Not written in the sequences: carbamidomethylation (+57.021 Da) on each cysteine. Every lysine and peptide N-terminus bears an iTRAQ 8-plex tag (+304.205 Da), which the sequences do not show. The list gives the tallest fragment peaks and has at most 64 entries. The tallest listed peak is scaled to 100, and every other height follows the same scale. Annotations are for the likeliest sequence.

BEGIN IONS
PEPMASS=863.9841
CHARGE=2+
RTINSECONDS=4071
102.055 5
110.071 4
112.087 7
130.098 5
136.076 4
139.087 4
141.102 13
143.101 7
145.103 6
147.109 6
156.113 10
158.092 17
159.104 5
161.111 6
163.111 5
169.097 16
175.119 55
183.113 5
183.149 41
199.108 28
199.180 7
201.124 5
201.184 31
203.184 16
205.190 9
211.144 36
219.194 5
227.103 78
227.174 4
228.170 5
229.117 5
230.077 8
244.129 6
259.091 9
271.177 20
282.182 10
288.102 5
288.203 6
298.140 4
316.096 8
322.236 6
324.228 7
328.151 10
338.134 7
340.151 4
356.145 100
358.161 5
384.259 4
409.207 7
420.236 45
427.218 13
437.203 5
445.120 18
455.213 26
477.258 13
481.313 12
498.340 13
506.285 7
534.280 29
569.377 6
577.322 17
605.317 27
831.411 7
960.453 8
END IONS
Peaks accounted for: [(102.055, "immonium E"), (112.087, "immonium R-NH3"), (158.092, "y1-NH3"), (175.119, "y1"), (271.177, "y2-NH3"), (282.182, "internal-APL"), (288.203, "y2"), (298.140, "internal-APE"), (324.228, "internal-PLL"), (338.134, "internal-PEE-H2O"), (340.151, "internal-EEV-H2O"), (356.145, "internal-PEE"), (358.161, "internal-EEV"), (384.259, "y7^2"), (420.236, "b1"), (455.213, "internal-PEEV"), (477.258, "b2"), (481.313, "y4-NH3"), (498.340, "y4"), (506.285, "a3"), (534.280, "b3"), (569.377, "y5"), (577.322, "a4"), (605.317, "b4"), (831.411, "b6"), (960.453, "b7")]
Peptide candidates:
1. DGGAPEEVVAPLLR - 0.99
Explained intensity: 50%
Bond coverage: 10 of 13
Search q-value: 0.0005
Protein match: Tubulin polyglutamylase complex subunit 1 (Tpgs1, D4A463)
Position in protein: 165-178

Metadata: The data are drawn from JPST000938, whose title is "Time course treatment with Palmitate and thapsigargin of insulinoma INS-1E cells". Material from Rattus rattus was analysed. The sample: material: INS-1E insulinoma cells; strain: INS-1E. Proteolysis was carried out with trypsin. Instrument = LTQ Orbitrap Velos; fragmentation = HCD.